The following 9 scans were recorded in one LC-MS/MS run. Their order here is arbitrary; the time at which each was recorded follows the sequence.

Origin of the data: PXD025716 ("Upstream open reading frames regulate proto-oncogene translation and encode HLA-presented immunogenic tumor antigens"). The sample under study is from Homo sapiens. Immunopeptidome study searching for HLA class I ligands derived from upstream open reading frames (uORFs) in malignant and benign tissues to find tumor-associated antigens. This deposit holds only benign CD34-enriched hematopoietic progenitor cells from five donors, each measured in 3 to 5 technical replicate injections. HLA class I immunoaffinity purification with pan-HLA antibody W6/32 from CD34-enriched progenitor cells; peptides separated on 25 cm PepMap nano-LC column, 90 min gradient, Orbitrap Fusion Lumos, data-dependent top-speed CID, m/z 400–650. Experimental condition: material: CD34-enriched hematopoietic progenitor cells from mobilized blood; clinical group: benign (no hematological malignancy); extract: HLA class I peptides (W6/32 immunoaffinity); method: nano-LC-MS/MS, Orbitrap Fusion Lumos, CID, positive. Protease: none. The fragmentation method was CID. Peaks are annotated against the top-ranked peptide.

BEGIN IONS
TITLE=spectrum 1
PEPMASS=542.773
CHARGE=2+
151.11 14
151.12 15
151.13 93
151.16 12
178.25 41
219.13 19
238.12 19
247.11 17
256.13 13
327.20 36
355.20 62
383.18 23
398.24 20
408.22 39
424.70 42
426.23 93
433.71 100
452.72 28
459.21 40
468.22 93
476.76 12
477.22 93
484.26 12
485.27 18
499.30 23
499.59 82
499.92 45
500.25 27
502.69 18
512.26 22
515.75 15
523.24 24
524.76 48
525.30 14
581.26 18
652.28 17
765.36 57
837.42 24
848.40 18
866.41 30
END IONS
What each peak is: [(219.13, "y2"), (523.24, "b4"), (652.28, "b5"), (765.36, "b6"), (383.18, "b6^2+"), (866.41, "b7"), (433.71, "b7^2+"), (477.22, "b8^2+"), (848.40, "b7-18"), (424.70, "b7-18^2+"), (468.22, "b8-18^2+")]
Match: HRNDELTSL, probability 0.99
Eluted at 26.5 min

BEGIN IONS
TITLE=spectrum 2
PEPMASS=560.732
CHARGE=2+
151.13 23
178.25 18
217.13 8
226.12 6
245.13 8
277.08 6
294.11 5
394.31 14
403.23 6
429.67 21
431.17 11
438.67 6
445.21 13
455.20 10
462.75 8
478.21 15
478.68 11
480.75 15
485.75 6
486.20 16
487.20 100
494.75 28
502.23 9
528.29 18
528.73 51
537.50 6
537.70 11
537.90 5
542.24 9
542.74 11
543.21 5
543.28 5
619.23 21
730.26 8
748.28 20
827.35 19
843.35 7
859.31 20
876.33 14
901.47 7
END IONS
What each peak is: [(294.11, "y2"), (431.17, "y3"), (619.23, "y5"), (748.28, "y6"), (876.33, "y7"), (438.67, "y7^2+"), (487.20, "y8^2+"), (245.13, "b2"), (502.23, "b4"), (827.35, "b7"), (478.21, "b8^2+"), (277.08, "y2-17"), (730.26, "y6-18"), (859.31, "y7-17"), (429.67, "y7-18^2+"), (455.20, "y8-64^2+"), (478.68, "y8-17^2+"), (217.13, "a2"), (528.73, "precursor-64^2+"), (226.12, "internal PQ")]
Match: FPQEGMHQM(ox), probability 0.99
Eluted at 29.9 min

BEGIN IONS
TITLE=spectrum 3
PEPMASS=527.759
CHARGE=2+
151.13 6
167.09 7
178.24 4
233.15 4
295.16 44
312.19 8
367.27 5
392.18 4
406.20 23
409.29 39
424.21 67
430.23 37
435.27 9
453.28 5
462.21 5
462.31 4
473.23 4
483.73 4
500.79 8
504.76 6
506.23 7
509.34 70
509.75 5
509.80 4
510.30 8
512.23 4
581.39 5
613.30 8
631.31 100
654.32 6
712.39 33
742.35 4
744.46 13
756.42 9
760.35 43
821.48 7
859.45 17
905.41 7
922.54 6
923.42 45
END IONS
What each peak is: [(295.16, "y2"), (424.21, "y3"), (654.32, "y5"), (631.31, "b6"), (760.35, "b7"), (923.42, "b8"), (406.20, "y3-18"), (613.30, "b6-18"), (742.35, "b7-18"), (905.41, "b8-18"), (392.18, "internal VEY")]
Match: ALSEMVEYI, probability 0.99
Eluted at 75.7 min

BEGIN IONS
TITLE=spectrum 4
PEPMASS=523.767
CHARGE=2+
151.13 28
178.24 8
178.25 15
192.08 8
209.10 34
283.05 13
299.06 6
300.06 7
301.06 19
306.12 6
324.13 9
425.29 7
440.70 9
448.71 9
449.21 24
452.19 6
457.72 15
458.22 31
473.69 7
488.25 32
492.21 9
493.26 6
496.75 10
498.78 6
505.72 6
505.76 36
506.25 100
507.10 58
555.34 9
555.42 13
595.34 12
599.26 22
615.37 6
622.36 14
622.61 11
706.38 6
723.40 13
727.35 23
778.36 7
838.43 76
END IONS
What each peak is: [(595.34, "y5"), (723.40, "y6"), (838.43, "y7"), (488.25, "y8^2+"), (209.10, "b2"), (324.13, "b3"), (452.19, "b4"), (599.26, "b5"), (727.35, "b6"), (458.22, "b8^2+"), (706.38, "y6-17"), (306.12, "b3-18"), (449.21, "b8-18^2+")]
Match: AHDQFKSTL, probability 0.99
Eluted at 22.4 min

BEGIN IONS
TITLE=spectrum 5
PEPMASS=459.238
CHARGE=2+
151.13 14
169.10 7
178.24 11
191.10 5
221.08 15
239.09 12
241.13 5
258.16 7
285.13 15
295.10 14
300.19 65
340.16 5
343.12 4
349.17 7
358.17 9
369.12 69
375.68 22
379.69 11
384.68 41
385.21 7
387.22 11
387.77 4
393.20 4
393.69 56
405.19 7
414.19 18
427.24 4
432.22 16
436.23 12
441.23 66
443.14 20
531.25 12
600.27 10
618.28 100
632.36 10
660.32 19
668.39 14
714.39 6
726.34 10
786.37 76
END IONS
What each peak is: [(300.19, "y3"), (387.22, "y4"), (660.32, "y7"), (258.16, "b2"), (531.25, "b5"), (618.28, "b6"), (358.17, "b7^2+"), (786.37, "b8"), (393.69, "b8^2+"), (241.13, "b2-17"), (600.27, "b6-18"), (349.17, "b7-18^2+"), (384.68, "b8-18^2+"), (169.10, "internal PA")]
Match: TREGSSPAL, probability 0.99
Eluted at 18.6 min

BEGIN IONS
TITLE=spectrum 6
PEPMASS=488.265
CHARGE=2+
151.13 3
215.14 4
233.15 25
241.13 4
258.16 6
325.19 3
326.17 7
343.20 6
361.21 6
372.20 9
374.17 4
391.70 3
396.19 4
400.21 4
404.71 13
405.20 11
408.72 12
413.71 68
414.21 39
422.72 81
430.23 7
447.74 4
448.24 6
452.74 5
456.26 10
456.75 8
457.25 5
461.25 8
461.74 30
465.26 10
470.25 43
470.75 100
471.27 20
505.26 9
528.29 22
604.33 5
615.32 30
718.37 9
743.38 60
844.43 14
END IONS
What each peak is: [(233.15, "y2"), (361.21, "y3"), (448.24, "y4"), (505.26, "y5"), (604.33, "y6"), (718.37, "y7"), (258.16, "b2"), (372.20, "b3"), (471.27, "b4"), (528.29, "b5"), (615.32, "b6"), (743.38, "b7"), (844.43, "b8"), (422.72, "b8^2+"), (215.14, "y2-18"), (343.20, "y3-18"), (430.23, "y4-18"), (241.13, "b2-17"), (413.71, "b8-18^2+"), (414.21, "b8-17^2+"), (374.17, "internal GSQT")]
Match: TRNVGSQTL, probability 0.99
Eluted at 20.1 min

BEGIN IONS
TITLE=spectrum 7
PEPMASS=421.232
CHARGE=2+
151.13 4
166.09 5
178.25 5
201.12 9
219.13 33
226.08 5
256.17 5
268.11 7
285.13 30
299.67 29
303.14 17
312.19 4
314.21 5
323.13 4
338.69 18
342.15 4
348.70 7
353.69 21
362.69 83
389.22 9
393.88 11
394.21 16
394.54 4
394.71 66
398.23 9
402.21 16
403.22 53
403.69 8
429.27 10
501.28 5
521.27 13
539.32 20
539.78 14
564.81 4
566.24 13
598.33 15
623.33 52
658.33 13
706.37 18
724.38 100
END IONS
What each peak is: [(219.13, "y2"), (429.27, "y4"), (285.13, "b2"), (342.15, "b3"), (623.33, "b6"), (724.38, "b7"), (362.69, "b7^2+"), (201.12, "y2-18"), (314.21, "y3-18"), (539.32, "y6-18"), (338.69, "y7-18^2+"), (706.37, "b7-18"), (353.69, "b7-18^2+"), (312.19, "internal PLT")]
Match: FHGAPLTV, probability 0.99
Eluted at 41.4 min

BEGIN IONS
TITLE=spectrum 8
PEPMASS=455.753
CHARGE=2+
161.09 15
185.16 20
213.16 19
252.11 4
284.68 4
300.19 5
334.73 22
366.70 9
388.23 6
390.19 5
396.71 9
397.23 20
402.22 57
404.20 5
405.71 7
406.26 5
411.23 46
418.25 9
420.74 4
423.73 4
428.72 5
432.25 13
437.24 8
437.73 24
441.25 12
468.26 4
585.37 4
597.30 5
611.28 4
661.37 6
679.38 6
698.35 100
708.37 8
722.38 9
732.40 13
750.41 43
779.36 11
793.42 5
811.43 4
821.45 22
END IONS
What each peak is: [(161.09, "y2"), (468.26, "y5"), (597.30, "y6"), (698.35, "y7"), (811.43, "y8"), (213.16, "b2"), (679.38, "b6"), (750.41, "b7"), (821.45, "b8"), (411.23, "b8^2+"), (793.42, "y8-18"), (661.37, "b6-18"), (732.40, "b7-18"), (366.70, "b7-18^2+"), (402.22, "b8-18^2+"), (185.16, "a2")]
Match: VLTEHVAAA, probability 0.99
Eluted at 27.2 min

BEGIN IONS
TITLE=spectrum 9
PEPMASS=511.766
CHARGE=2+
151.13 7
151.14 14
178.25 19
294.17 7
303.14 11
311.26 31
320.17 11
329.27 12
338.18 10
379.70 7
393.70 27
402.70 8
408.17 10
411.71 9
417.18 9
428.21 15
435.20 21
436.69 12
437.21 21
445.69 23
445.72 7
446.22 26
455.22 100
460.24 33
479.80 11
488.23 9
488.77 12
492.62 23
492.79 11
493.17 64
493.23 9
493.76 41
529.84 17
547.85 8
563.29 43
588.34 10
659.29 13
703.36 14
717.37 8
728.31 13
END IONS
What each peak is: [(460.24, "y5"), (588.34, "y6"), (703.36, "y7"), (320.17, "b2"), (435.20, "b3"), (563.29, "b4"), (717.37, "b6"), (402.70, "b7^2+"), (446.22, "b8^2+"), (303.14, "b2-17"), (393.70, "b7-18^2+"), (437.21, "b8-18^2+")]
Match: YRDKPGSSL, probability 0.99
Eluted at 16.1 min